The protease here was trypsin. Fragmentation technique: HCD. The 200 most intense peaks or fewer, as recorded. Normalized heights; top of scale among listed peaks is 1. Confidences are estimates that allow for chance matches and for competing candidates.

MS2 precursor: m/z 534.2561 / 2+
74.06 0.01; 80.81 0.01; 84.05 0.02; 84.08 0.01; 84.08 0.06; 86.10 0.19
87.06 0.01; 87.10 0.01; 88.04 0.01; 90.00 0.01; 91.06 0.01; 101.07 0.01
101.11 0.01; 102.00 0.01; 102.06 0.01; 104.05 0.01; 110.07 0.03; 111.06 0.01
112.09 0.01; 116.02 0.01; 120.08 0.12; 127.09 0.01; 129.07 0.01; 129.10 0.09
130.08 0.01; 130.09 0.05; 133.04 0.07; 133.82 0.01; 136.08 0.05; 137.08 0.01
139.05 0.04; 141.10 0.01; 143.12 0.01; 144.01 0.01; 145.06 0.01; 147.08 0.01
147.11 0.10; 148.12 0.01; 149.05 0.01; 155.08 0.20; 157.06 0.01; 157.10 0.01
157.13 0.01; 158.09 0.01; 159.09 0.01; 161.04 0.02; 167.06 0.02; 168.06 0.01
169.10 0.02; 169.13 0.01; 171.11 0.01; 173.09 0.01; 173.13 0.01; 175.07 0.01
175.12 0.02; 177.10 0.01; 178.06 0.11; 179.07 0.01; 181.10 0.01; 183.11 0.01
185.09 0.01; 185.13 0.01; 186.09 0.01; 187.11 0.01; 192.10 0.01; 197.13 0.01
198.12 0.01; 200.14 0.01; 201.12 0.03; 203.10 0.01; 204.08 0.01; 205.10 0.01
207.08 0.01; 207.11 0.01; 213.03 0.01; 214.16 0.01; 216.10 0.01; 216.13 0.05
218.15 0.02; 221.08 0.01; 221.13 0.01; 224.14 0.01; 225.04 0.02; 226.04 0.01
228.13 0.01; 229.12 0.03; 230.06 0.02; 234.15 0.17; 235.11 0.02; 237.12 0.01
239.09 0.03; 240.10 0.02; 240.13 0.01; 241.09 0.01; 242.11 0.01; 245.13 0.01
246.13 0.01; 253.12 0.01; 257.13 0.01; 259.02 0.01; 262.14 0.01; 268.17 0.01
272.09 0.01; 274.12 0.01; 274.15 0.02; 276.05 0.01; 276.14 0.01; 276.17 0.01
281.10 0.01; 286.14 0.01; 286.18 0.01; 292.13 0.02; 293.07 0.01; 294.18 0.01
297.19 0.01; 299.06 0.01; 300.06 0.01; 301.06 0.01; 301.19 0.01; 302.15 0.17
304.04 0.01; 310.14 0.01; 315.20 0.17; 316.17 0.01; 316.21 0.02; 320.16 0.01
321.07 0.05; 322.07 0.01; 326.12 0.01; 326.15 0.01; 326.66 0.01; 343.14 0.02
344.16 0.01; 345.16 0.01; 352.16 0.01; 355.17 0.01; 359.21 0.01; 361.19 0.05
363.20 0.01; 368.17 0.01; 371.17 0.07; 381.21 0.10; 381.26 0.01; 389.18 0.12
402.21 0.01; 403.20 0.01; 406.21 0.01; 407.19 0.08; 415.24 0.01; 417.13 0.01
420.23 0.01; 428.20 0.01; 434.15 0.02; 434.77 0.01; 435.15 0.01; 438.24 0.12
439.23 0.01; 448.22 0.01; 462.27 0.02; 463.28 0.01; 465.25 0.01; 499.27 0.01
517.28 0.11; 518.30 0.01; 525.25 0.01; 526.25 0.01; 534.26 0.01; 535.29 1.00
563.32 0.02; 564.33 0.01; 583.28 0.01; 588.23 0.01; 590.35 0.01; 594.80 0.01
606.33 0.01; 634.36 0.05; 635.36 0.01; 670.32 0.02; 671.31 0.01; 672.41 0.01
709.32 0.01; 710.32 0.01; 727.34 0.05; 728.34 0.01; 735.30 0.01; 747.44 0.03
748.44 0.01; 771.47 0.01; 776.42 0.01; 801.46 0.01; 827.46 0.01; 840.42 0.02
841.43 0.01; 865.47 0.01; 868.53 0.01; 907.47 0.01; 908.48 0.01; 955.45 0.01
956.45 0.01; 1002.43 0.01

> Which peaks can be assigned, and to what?
ion	m/z
y_1 +K	147.11
y_2 +A	218.15
y_3 +P	315.20
y_4 +F	462.27
y_5 +T	563.32
y_6 +A	634.36
y_7 +L	747.44
y_8 +C(cam)	907.47
b_2 +C(cam)C(cam)	321.07
b_3 +L	434.15
y_1-H2O	129.10
y_1-NH3	130.09
y_2-H2O	200.14
y_2-NH3	201.12
y_3-H2O	297.19
b_5-H2O	588.23
b_6-H2O	735.30
a_1	133.04
a_2	293.07
precursor-H2O^2+	525.25
internal LAT-H2O	268.17
internal LAT	286.18
internal ATF-H2O	302.15
internal FPA	316.17
internal ATF	320.16
internal C(cam)LA	345.16
T immonium	74.06
K-NH3 immonium	84.08
L/I immonium	86.10
K immonium	101.11
F immonium	120.08
L/I immonium isotope	87.10
y_1 isotope	148.12
y_3 isotope	316.21
b_2 isotope	322.07
b_3 isotope	435.15
y_4 isotope	463.28
y_5 isotope	564.33
y_6 isotope	635.36
y_8 isotope	908.48

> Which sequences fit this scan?
C(cam)C(cam)LATFPAK
Chance of being right: 99%
Other possibilities: nothing close

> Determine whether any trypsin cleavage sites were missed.
There are none.

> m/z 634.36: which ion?
Identity of m/z 634.36: y_6 - the last 6 residues (ATFPAK), charge 1+.